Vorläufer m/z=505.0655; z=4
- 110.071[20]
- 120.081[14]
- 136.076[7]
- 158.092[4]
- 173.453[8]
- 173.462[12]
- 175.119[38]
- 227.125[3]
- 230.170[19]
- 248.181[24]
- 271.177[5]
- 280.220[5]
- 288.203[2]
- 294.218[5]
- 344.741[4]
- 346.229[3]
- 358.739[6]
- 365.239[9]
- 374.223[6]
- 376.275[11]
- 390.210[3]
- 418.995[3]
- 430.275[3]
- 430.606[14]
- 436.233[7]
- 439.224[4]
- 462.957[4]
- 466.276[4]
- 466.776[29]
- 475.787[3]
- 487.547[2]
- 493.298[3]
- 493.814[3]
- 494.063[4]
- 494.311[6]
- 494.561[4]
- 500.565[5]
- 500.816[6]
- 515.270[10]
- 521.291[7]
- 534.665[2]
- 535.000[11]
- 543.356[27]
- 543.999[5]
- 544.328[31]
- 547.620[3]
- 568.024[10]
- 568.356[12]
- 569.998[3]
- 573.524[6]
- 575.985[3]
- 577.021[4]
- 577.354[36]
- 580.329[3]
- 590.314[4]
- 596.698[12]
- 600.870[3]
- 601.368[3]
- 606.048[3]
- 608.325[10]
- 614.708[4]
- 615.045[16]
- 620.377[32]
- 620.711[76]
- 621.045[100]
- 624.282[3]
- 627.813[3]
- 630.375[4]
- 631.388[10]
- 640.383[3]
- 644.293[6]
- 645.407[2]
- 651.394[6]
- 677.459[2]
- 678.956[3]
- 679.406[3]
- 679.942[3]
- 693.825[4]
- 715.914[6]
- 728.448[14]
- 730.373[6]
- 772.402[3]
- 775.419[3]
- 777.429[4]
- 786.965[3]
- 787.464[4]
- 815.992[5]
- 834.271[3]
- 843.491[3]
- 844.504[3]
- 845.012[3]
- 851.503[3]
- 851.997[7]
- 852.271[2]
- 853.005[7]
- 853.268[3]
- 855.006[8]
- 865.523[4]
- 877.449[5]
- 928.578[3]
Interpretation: (+229.16)-K(+229.16)ETDK(+229.16)PPFVIR
Match confidence: 99%
PTMs: a TMT 6/10/11-plex tag on the N-terminus, a TMT 6/10/11-plex tag on K1 and a TMT 6/10/11-plex tag on K5; Share of listed intensity explained: 35%; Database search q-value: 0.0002; From protein: Spermatogenesis-associated protein 6 (SPATA6, Q9NWH7); Residues: 249-259; Protein's organism: Homo sapiens; Order not fixed by the main ion series: P7-F8
Fragment annotation: 175.12 is y1+ +R; 288.20 is y2+ +I; 631.39 is y5+ +PFV; 728.45 is y6+ +P; 543.36 is y7++ +K(+229.16); 600.87 is y8++ +D; 651.39 is y9++ +T; 715.91 is y10++ +E; 294.22 is b1++ +(+229.16)-K(+229.16); 358.74 is b2++ +E; 466.78 is b4++ +TD; 645.41 is b5++ +K(+229.16); 430.61 is b5+++; 462.96 is b6+++ +P; 815.99 is b8++ +PF; 544.33 is b8+++; 865.52 is b9++ +V; 577.35 is b9+++; 615.05 is b10+++ +I; 158.09 is y1-NH3+; 271.18 is y2-NH3+; 500.57 is prec-H2O++++; 120.08 is F immonium; 230.17 is cleaved tag; 500.82 is prec-H2O++++ 13C; 601.37 is y8++ 13C

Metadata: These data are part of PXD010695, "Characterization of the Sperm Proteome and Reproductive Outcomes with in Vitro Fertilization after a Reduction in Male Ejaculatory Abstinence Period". Sample source (organism): Homo sapiens. Recorded for this sample: material: sperm from semen; clinical group: normal. The sample was digested using trypsin. Setup: Orbitrap Fusion, HCD.